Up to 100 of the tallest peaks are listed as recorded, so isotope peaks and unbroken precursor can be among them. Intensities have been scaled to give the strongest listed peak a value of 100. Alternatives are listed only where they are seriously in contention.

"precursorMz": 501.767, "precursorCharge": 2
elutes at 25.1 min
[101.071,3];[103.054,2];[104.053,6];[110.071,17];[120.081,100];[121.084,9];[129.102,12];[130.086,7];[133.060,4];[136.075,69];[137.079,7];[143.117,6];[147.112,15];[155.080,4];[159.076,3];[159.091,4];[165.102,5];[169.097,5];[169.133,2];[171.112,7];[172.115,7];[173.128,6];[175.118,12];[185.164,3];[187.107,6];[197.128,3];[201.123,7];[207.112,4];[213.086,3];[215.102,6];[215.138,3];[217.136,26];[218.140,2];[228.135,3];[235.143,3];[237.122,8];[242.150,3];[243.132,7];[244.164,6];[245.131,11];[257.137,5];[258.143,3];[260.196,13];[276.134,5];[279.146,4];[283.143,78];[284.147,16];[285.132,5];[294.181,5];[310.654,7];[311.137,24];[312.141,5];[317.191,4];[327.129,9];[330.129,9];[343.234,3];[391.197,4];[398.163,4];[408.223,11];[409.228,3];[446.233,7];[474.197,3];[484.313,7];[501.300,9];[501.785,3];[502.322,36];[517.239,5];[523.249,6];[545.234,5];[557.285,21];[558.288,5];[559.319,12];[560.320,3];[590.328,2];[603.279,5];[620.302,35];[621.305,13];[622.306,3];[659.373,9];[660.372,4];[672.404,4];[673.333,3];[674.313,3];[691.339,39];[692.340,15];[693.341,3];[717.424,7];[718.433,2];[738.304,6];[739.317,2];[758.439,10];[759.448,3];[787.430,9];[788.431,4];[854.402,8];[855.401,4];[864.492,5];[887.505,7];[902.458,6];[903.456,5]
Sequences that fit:
* VDDLLEAAR as its M+1 isotope [probable]
* VAFQPPMGR [unlikely]
Modifications: none; Calculated mass: 1000.5189 Da; Explained intensity: 9%; Bonds covered: 7 of 8; Residues whose order the peaks leave open: none
Peak annotations (first sequence):
y1: 175.118
a2: 187.107
b2: 215.102
y3: 317.191
b3: 330.129
y4: 446.233
y5: 559.319
y5 13C: 560.320
y6: 672.404
y7: 787.430
y7 13C: 788.431
y8: 902.458
y8 13C: 903.456

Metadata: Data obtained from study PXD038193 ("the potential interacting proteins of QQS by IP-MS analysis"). Sample: Arabidopsis thaliana. Conditions of this sample: material: anthers; time: flower stage 12-15; genotype: QQS overexpression (35S:QQS-Flag); extract: anti-FLAG immunoprecipitation. Cleaved with trypsin. Spectra were acquired by HCD fragmentation; the instrument was LTQ.